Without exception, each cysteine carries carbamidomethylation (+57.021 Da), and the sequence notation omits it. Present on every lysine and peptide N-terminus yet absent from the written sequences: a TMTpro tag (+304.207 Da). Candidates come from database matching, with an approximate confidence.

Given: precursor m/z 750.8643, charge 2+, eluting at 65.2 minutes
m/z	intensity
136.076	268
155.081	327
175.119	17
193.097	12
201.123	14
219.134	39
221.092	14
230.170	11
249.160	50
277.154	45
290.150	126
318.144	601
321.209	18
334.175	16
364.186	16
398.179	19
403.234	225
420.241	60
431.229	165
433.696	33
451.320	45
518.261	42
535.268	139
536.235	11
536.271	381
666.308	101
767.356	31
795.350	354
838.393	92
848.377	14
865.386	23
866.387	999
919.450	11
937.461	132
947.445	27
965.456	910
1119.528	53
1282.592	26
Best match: DDMEAVPGYLS
Probability: 99%
Alternative assignments: nothing close
Error: +0.1 ppm
Protein's organism: Mus musculus
Precursor neutral mass: 1499.714 Da
Specificity: one end was not made by the enzyme
What each peak is: 219.134 = y2 +LS; 536.271 = y5 +PGY; 420.241 = b1 +D; 535.268 = b2 +D; 666.308 = b3 +M; 795.350 = b4 +E; 866.387 = b5 +A; 965.456 = b6 +V; 1119.528 = b8 +PG; 1282.592 = b9 +Y; 201.123 = y2-H2O; 364.186 = y3-H2O; 518.261 = y5-H2O; 848.377 = b5-H2O; 947.445 = b6-H2O; 767.356 = a4; 838.393 = a5; 937.461 = a6; 155.081 = internal PG; 193.097 = internal GY-CO; 221.092 = internal GY; 249.160 = internal YL-CO; 277.154 = internal YL; 318.144 = internal PGY; 334.175 = internal GYL; 431.229 = internal PGYL; 136.076 = immonium Y

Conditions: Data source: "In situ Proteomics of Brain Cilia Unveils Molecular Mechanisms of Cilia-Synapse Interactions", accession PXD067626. The sample was taken from Mus musculus. The peptides come from proteins digested with trypsin. Fragmentation = HCD.